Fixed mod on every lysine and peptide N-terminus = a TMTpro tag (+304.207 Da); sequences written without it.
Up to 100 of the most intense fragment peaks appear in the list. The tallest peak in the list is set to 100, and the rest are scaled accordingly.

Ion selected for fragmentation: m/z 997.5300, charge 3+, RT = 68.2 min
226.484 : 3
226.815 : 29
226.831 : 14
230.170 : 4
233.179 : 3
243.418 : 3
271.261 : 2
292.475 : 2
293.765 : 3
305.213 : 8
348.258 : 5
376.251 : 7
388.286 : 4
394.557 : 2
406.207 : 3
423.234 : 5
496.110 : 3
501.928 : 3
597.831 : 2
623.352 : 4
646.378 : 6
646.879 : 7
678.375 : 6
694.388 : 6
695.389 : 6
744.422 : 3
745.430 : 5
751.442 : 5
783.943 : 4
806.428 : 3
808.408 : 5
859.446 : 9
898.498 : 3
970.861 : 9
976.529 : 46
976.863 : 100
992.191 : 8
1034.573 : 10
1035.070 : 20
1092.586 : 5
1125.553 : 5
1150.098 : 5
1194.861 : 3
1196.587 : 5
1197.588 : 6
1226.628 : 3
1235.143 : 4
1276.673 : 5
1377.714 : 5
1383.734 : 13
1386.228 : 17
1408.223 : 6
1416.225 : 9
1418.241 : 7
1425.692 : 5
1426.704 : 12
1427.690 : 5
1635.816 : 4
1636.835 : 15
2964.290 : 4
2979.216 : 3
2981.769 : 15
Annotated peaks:
1035.070,y16++ isotope
1034.573,y16++
859.446,b6-CH4SO
305.213,intact tag
376.251,b1
1197.588,y11 isotope
678.375,b7++
694.388,y6
348.258,a1
423.234,y3
1125.553,y10
808.408,b5
1196.587,y11
1425.692,y13
1635.816,y15
623.352,y5
744.422,b5-CH4SO
406.207,y3-NH3
Peptide matches:
1. AM[Oxidation]GLDDKPITQASTNEASIFTR (confidence 0.90)
Modified residues: oxidation on M2
Molecular formula: C116[13C]14H214N30[15N]4O43S
Error: +0.2 ppm
Bond coverage: 10 of 21
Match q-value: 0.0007

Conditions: The biological material was derived from Bdellovibrio bacteriovorus HD100. The sample: strain: HD100 and K-12 MG1655; material: cell pellet; genotype: wild type; medium: Ca/HEPES buffer. Proteolytic enzyme: trypsin. Acquisition instrument: Orbitrap Fusion Lumos.